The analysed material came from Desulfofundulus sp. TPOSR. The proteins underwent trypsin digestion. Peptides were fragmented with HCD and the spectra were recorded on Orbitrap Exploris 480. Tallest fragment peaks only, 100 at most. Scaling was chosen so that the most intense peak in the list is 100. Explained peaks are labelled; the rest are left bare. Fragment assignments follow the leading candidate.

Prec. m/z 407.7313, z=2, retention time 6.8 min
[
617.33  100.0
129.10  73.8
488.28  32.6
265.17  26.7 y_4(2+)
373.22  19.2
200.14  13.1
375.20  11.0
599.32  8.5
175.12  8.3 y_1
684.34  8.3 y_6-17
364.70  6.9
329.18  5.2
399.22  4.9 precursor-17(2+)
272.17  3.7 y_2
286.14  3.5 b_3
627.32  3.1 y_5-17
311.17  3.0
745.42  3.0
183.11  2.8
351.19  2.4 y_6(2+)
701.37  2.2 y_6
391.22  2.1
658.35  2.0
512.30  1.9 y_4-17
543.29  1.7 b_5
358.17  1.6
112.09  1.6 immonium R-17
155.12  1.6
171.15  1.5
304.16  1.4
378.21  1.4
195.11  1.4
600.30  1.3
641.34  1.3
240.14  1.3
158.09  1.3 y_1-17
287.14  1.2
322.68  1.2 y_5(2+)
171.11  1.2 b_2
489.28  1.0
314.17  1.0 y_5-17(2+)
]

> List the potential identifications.
LGDTRPR [95%]